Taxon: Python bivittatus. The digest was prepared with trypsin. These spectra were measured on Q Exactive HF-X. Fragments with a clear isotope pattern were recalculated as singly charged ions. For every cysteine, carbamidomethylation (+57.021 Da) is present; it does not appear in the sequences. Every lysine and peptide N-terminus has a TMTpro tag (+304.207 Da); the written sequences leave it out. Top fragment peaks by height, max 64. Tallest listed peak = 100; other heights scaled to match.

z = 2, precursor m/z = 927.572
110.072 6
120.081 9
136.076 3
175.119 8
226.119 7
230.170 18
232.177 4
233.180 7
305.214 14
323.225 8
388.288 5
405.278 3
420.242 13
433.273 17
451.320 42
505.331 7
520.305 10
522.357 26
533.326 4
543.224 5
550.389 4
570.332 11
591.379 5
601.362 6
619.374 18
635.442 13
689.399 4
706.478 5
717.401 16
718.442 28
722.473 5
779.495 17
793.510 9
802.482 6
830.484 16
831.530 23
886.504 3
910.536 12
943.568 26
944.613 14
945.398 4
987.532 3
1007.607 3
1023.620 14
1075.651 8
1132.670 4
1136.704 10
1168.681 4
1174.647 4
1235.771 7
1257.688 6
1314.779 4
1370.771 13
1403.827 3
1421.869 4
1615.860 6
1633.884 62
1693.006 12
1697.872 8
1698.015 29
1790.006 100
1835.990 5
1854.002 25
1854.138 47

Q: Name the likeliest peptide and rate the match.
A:
- QSVVILMGSLAK (confident)

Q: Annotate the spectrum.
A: 1854.14: precursor | 451.32: y1 | 718.44: b4 | 522.36: y2 | 831.53: b5 | 619.37: b3 | 433.27: b1 | 779.50: y5 | 305.21: whole tag | 1023.62: y7 | 944.61: b6 | 635.44: y3 | 910.54: y6 | 1136.70: y8 | 520.31: b2 | 1075.65: b7 | 505.33: y2-17 | 1235.77: y9 | 601.36: b3-18 | 591.38: a3 | 722.47: y4 | 1314.78: b10-18 | 1421.87: y11 | 1132.67: b8 | 405.28: a1 | 1403.83: b11